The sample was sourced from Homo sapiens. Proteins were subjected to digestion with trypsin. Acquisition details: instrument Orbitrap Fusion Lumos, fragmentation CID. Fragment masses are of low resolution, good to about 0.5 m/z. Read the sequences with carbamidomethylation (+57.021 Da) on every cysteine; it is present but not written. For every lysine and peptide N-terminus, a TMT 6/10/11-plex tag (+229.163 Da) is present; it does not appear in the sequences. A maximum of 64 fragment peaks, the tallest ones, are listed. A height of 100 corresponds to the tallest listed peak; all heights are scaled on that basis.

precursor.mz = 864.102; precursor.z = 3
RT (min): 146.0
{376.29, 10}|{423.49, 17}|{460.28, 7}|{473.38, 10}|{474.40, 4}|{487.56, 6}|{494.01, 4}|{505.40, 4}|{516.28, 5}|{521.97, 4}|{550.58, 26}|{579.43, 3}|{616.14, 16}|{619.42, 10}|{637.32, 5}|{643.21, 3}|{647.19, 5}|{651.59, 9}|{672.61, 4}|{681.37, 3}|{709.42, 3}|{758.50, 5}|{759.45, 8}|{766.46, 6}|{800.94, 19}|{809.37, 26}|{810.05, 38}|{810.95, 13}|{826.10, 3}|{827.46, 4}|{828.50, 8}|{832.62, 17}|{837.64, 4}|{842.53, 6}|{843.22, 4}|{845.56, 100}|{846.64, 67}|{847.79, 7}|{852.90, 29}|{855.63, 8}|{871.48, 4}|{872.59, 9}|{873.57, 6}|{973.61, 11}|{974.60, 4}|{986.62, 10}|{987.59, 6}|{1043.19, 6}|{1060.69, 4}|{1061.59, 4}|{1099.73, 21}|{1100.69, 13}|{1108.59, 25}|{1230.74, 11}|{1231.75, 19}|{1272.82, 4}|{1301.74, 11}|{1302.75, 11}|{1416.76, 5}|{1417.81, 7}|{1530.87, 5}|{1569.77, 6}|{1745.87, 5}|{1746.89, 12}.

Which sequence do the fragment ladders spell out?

For the precursor at m/z 864.102 in charge state 3+, the neutral mass is 2589.284 Da.

Here is the y series, read from the C-terminus and starting from water plus a proton (19.018):
y1 376.29: +357.27 = K(+229.16)
y2 505.40: +129.11 = E
y3 619.42: +114.02 = N
y5 845.56: +226.14 = a gap consistent with E + P, or L/I + L/I
y6 973.61: +128.05 = Q
y7 1060.69: +87.08 = S
Last y ion to MH+: 1529.60 = a stretch that the mass alone does not identify

b-ion ladder, read starting at the N-terminus, from a single proton (1.007):
b2 460.28: +459.27 = a gap consistent with D + D, or E + T, or M + V, after taking off the terminal +229.16
b? 759.45: +299.17 = a gap consistent with L/I + W
b? 872.59: +113.14 = L/I
b? 986.62: +114.03 = N
b? 1099.73: +113.11 = L/I
b? 1230.74: +131.01 = M
b? 1301.74: +71.00 = A
b? 1416.76: +115.02 = D
b? 1530.87: +114.11 = N
b? 1745.87: +215.00 = a gap consistent with N + T, or Q + S

Result: <459.27><299.17>LNLMADNSQ<226.14>NEK, incomplete where a mass is shown. Read L as L or I.

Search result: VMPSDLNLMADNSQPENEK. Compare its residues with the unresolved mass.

- (tmt)-VM: calculated 459.272, observed 459.27
- PSD: calculated 299.112, observed 299.17
- PE: calculated 226.095, observed 226.14
Whole peptide: calculated 2589.282 Da, measured 2589.284.

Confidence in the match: high, 99%
Identified fragments: 376.29: y1; 423.49: y5^2; 460.28: b2; 505.40: y2; 550.58: b8^2; 616.14: b9^2; 619.42: y3; 651.59: b10^2; 759.45: b5; 809.37: b13^2; 827.46: y5-18; 828.50: y5-17; 845.56: y5; 846.64: y5 13C; 872.59: b6; 973.61: y6; 974.60: y6 13C; 986.62: b7; 987.59: b7 13C; 1060.69: y7; 1061.59: y7 13C; 1099.73: b8; 1100.69: b8 13C; 1230.74: b9; 1301.74: b10; 1302.75: b10 13C; 1416.76: b11; 1530.87: b12; 1745.87: b14